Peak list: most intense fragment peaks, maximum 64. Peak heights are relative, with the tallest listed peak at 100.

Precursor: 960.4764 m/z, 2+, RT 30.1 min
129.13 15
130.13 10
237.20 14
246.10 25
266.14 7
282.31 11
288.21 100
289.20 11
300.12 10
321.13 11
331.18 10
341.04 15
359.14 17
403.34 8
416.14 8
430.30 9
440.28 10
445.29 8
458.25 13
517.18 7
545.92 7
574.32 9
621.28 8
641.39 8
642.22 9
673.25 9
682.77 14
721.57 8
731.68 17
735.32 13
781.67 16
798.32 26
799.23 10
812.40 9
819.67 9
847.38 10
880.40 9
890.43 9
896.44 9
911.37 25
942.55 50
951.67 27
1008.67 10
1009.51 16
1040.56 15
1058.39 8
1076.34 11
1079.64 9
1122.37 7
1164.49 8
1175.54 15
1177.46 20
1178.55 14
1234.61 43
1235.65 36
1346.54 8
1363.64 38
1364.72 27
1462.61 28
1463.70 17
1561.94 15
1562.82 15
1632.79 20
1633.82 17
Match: TGSIVVEGHELHEEDIR - 0.99
Formula: C81H130N24O30; Monoisotopic mass: 1918.9385 Da; Precursor mass error: -0.1 ppm; Share of listed intensity explained: 65%; Bond coverage: 11 of 16; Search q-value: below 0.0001; Measured neutral mass: 1918.938 Da; Order not fixed by the main ion series: T1-S3, H12-E14, I16-R17
Ions assigned: 288.21 y(2), 403.34 y(3), 798.32 y(6), 911.37 y(7), 1040.56 y(8), 1177.46 y(9), 1234.61 y(10), 1363.64 y(11), 1462.61 y(12), 1561.94 y(13), 781.67 y(13)^2+, 246.10 b(3), 359.14 b(4), 458.25 b(5), 880.40 b(9), 1009.51 b(10), 1122.37 b(11), 1632.79 b(15), 1346.54 y(11)-17, 341.04 b(4)-18, 440.28 b(5)-18, 621.28 b(12)-18^2+, 331.18 a(4), 430.30 a(5), 951.67 prec-18^2+, 799.23 y(6) M+1, 1178.55 y(9) M+1, 1235.65 y(10) M+1, 1364.72 y(11) M+1, 1463.70 y(12) M+1, 1562.82 y(13) M+1, 1633.82 b(15) M+1

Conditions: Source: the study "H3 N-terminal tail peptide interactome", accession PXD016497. Organism: Xenopus laevis. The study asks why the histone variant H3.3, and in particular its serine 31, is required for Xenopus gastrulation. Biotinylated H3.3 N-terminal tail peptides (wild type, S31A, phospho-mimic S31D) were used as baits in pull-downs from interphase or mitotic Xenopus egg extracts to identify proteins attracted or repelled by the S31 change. Sample details: material: egg extract; extract: biotinylated H3.3 N-terminal tail peptide pull-down, streptavidin beads. The digest was prepared with trypsin. Acquisition details: instrument Orbitrap Fusion, fragmentation HCD. Fragment tolerance: 0.5 m/z.